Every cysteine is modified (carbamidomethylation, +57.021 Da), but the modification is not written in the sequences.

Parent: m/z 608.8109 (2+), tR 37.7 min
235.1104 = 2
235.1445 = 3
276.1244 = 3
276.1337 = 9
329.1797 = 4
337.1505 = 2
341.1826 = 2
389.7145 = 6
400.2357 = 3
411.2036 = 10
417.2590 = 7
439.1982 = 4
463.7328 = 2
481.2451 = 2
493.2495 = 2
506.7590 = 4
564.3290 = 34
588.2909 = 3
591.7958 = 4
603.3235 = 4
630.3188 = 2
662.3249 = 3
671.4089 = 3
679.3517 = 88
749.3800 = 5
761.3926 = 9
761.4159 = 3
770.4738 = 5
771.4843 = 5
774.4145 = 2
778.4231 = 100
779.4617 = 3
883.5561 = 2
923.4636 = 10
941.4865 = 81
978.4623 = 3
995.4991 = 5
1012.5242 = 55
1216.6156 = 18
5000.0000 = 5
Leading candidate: GFAYVDFNKR
Probability correct: 0.99
Modifications: none
Molecular formula: C57H81N15O15
Backbone bonds with an ion: 6 of 9
Neutral mass: 1215.607 Da
Order not shown by the fragments: G1-F2, N8-R10
Ions assigned:
m/z 778.4231: y6
m/z 679.3517: y5
m/z 941.4865: y7
m/z 1012.5242: y8
m/z 564.3290: y4
m/z 1216.6156: prec
m/z 411.2036: a4
m/z 923.4636: y7-H2O
m/z 761.3926: y6-NH3
m/z 276.1337: b3
m/z 417.2590: y3
m/z 389.7145: y6^2
m/z 995.4991: y8-NH3
m/z 506.7590: y8^2
m/z 439.1982: b4
m/z 662.3249: y5-NH3
m/z 400.2357: y3-NH3
m/z 235.1104: int AY
m/z 481.2451: int FAYV

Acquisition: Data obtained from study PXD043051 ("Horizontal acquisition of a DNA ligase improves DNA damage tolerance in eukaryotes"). The biological source of the sample is Adineta vaga. Conditions of this sample: material: whole animal soluble protein extract. The digestion used trypsin. MS/MS acquired on timsTOF Pro.